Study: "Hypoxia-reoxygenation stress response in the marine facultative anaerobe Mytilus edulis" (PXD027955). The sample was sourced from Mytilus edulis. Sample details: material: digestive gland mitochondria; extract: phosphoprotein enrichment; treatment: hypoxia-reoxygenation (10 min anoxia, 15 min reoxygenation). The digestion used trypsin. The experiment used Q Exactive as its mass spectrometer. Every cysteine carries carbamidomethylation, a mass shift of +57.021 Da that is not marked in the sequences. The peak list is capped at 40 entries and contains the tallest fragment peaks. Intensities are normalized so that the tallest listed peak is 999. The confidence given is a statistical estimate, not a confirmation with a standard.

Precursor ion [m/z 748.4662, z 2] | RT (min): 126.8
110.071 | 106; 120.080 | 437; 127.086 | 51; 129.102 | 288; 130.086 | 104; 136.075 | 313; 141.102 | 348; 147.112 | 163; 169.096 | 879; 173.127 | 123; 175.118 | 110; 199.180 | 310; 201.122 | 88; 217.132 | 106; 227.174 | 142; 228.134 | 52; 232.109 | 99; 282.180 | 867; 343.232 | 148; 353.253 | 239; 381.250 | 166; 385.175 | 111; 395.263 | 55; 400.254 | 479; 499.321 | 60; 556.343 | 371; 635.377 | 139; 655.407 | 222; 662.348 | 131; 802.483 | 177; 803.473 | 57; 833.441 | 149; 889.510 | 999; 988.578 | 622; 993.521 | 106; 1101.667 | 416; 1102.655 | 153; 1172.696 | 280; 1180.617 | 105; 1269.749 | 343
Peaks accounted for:
- imm(F), 120.080
- y1-H2O, 129.102
- y1-NH3, 130.086
- int. PA-CO, 141.102
- y1, 147.112
- int. PA, 169.096
- a2, 199.180
- b2, 227.174
- int. LPA, 282.180
- y3, 343.232
- int. PALV, 381.250
- b4, 395.263
- y4, 400.254
- y5, 499.321
- y6, 556.343
- y13^2, 635.377
- y7, 655.407
- y8, 802.483
- y9, 889.510
- y10, 988.578
- y11, 1101.667
- y12, 1172.696
- y13, 1269.749
First choice: ILPALVSFVGVGPVK
Posterior probability: 99%
Modifications: none | Theoretical neutral mass: 1494.9174 Da | Precursor error: +0.3 ppm | Bond coverage: 12 of 14